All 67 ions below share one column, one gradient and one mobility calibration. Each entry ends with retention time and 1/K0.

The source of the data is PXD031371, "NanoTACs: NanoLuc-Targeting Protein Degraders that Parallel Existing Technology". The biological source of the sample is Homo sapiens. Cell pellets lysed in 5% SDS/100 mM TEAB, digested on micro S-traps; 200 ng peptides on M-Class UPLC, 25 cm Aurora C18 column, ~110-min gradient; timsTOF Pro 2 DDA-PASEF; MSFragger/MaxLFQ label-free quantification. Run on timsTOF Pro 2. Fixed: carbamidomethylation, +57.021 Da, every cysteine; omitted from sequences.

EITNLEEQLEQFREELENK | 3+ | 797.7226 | 105.9 min | 0.937
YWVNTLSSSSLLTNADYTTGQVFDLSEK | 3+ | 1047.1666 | 109.3 min | 1.076
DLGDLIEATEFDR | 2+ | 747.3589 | 102.5 min | 0.991
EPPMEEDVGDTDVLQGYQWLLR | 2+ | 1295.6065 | 109.8 min | 1.291
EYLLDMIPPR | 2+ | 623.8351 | 94.3 min | 0.922
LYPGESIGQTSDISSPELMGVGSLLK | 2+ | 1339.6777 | 105.2 min | 1.299
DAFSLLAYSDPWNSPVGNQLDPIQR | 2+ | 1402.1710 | 112.4 min | 1.342
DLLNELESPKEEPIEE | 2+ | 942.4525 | 95.3 min | 1.094
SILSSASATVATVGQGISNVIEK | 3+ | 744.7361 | 110.2 min | 1.000
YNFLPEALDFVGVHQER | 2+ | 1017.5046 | 102.6 min | 1.159
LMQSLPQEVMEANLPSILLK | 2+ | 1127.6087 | 111.4 min | 1.229
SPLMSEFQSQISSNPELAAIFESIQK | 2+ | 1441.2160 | 115.1 min | 1.386
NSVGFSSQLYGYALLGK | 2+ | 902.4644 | 97.7 min | 1.078
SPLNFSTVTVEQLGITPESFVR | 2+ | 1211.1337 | 108.8 min | 1.267
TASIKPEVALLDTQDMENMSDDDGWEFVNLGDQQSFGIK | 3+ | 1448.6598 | 109.9 min | 1.186
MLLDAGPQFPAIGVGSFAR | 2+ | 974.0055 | 105.0 min | 1.137
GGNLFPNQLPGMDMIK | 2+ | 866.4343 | 99.8 min | 1.055
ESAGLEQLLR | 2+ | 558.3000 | 104.2 min | 0.844
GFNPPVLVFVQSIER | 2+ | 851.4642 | 110.5 min | 1.055
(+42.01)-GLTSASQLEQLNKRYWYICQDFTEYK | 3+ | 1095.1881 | 110.7 min | 1.155
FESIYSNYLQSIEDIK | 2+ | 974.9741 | 104.6 min | 1.126
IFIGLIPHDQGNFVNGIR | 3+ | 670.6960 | 94.8 min | 0.867
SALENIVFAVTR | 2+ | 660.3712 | 99.6 min | 0.918
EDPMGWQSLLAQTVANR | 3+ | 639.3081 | 104.7 min | 0.898
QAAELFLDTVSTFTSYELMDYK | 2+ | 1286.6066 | 116.8 min | 1.326
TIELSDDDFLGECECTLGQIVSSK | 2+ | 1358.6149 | 106.5 min | 1.358
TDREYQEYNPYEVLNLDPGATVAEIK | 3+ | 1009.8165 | 101.2 min | 1.013
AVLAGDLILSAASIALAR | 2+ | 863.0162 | 114.3 min | 1.201
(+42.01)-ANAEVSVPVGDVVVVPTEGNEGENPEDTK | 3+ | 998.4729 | 98.9 min | 1.159
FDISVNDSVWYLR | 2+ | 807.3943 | 101.8 min | 1.022
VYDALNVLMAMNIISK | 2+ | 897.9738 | 113.2 min | 1.096
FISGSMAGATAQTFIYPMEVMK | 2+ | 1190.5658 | 105.2 min | 1.235
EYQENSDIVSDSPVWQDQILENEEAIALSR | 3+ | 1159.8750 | 108.2 min | 1.078
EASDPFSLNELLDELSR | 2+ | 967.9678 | 114.2 min | 1.106
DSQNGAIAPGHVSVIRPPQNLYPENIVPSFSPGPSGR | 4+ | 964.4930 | 97.0 min | 0.931
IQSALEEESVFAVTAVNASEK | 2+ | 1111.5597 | 96.7 min | 1.206
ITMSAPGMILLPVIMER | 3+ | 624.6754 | 111.6 min | 0.931
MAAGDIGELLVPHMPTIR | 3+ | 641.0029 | 100.6 min | 0.911
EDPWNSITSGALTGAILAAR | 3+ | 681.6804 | 108.8 min | 0.931
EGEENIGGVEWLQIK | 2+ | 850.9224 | 94.6 min | 1.028
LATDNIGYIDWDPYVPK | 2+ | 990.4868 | 102.0 min | 1.133
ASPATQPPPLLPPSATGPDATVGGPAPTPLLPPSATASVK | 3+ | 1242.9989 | 99.4 min | 1.172
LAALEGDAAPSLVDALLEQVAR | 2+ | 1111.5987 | 115.2 min | 1.209
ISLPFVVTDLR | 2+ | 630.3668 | 101.7 min | 0.931
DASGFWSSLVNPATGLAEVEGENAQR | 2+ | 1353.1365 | 111.0 min | 1.292
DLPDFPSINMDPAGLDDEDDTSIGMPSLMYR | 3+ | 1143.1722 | 113.6 min | 1.066
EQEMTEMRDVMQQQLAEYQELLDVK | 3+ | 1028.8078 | 110.4 min | 1.035
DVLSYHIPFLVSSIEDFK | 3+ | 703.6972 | 110.8 min | 0.932
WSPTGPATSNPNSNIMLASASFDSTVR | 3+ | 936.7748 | 95.5 min | 1.091
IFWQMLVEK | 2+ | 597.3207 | 97.1 min | 0.899
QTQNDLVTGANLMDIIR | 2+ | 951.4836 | 100.2 min | 1.104
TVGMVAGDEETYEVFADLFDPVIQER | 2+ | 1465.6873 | 117.1 min | 1.346
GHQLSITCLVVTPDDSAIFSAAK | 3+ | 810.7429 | 99.3 min | 0.927
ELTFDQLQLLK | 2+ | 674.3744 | 97.1 min | 0.973
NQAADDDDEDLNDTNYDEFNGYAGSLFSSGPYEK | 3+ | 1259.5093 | 101.6 min | 1.080
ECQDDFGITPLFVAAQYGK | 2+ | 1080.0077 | 104.3 min | 1.182
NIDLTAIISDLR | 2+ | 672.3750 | 108.9 min | 0.969
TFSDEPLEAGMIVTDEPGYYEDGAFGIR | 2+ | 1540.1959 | 107.5 min | 1.422
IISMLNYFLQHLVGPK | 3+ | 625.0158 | 113.5 min | 0.839
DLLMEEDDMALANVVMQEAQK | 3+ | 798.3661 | 111.7 min | 1.018
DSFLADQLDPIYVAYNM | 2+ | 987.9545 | 116.9 min | 1.117
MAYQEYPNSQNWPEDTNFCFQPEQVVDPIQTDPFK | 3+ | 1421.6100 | 109.0 min | 1.167
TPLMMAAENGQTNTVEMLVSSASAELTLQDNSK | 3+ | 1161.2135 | 112.9 min | 1.279
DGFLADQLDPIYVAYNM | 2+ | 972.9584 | 117.1 min | 1.115
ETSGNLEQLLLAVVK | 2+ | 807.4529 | 110.9 min | 1.028
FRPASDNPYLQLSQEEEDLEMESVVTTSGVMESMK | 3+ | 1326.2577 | 112.2 min | 1.201
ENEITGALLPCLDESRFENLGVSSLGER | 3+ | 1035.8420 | 104.9 min | 1.044